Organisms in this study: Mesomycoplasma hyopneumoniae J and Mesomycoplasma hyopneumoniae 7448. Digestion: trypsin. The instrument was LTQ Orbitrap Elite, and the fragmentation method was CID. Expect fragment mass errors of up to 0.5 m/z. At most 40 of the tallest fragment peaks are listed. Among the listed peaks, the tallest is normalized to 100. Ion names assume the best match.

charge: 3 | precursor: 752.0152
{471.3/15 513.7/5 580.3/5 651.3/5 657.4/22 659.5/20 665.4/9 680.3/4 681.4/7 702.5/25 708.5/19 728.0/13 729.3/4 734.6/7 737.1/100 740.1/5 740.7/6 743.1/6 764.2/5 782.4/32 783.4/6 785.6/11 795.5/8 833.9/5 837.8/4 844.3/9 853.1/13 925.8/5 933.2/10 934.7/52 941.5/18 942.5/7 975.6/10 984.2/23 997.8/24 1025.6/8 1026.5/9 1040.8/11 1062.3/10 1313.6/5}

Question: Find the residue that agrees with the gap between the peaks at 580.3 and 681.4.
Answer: The match is threonine (T): gap 101.1, residue mass 101.0.

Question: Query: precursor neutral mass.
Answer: The value is 2253.024 Da, the product of (m/z − 1.00728) and 3.

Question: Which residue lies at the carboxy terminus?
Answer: K (lysine).

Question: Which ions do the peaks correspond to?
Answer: 471.3 is y8^2+, 580.3 is y5, 657.4 is b11^2+, 665.4 is b6, 681.4 is y6, 795.5 is y13^2+, 837.8 is b14^2+, 844.3 is y7, 853.1 is y14^2+, 934.7 is y15^2+, 941.5 is y8, 942.5 is y8 13C, 975.6 is b16^2+, 984.2 is y16^2+, 1040.8 is y17^2+, 1313.6 is b11

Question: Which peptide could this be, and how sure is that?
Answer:
1. SSLVYDYQKNDPYTFQASK [fairly high, 90%]

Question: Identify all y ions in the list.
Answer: y5, y6, y7, y8, y13, y14, y15, y16 and y17.